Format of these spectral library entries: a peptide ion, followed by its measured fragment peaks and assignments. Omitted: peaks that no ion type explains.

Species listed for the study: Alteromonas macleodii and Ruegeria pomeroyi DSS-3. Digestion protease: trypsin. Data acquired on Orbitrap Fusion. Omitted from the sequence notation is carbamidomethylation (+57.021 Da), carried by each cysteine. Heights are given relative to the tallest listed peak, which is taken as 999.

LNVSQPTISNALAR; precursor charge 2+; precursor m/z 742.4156
169.097 36 int(VS-H2O)
175.119 122 y1
183.113 59 int(IS-H2O)
186.087 31 int(NA)
186.123 65 int(NV-CO)
187.107 37 int(VS)
187.144 28 int(TI-CO)
197.128 53 int(TI-H2O)
200.139 42 a2
201.122 36 int(IS)
211.107 76 b2-NH3
214.118 71 int(NV)
215.139 54 int(TI)
216.099 47 int(SQ)
228.134 619 b2
297.157 47 int(VSQ-H2O)
315.166 36 int(VSQ)
327.202 152 b3
396.224 52 b4-H2O
397.208 31 b4-NH3
414.239 50 b4
471.773 47 y9 2+
524.285 41 b5-H2O
527.296 28 y5-NH3
631.350 113 y6
744.433 31 y7
845.489 56 y8
924.528 46 y9-H2O
925.532 46 y9-H2O 13C
942.535 999 y9
1070.599 100 y10
1140.607 49 y11-NH3
1157.626 256 y11
1256.697 43 y12
Reliability: 0.99

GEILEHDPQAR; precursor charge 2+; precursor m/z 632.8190
158.092 17 y1-NH3
159.076 51 a2
175.119 84 y1
187.071 157 b2
199.180 28 int(IL-CO)
215.139 33 int(EI-CO)
226.119 32 int(PQ)
227.175 25 int(IL)
243.133 36 int(EI)
246.155 23 y2
249.098 25 int(EH-H2O)
253.093 75 int(HD)
267.108 32 int(EH)
272.160 60 a3
297.154 17 int(PQA)
300.155 268 b3
362.180 151 y6 2+
364.124 34 int(EHD-H2O)
380.192 16 int(LEH)
382.135 43 int(EHD)
385.243 19 a4
413.239 33 b4
417.696 54 y7-H2O 2+
426.702 45 y7 2+
454.240 50 y4-NH3
471.267 999 y4
483.243 94 y8 2+
539.786 59 y9 2+
542.283 16 b5
586.294 119 y5
651.346 20 a6
679.337 27 b6
723.352 230 y6
794.366 76 b7
834.382 32 y7-H2O
852.395 239 y7
965.478 150 y8
1078.565 23 y9
Reliability: 0.99

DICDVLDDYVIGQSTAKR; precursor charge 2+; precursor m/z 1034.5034
171.112 37 int(IG)
175.119 455 y1
201.123 520 a2
213.159 38 int(VL)
229.118 302 b2
276.065 892 int(CD)
303.213 39 y2
344.144 180 int(LDD)
374.250 90 y3
375.132 422 int(CDV)
389.148 274 b3
443.211 78 int(DVLD)
475.297 75 y4
488.219 112 int(ICDV)
504.176 802 b4
562.330 205 y5
575.246 209 a5
585.233 75 b5-H2O
603.243 493 b5
690.385 82 y6
716.326 64 b6
733.389 66 y13 2+
747.410 999 y7
782.915 81 y14 2+
860.494 758 y8
920.455 113 y16 2+
946.381 68 b8
959.563 417 y9
1025.990 37 precursor-NH3 2+
1109.452 39 b9
1122.630 468 y10
1237.653 449 y11
1352.675 858 y12
1465.764 920 y13
1564.827 203 y14
1679.859 187 y15
Reliability: 0.99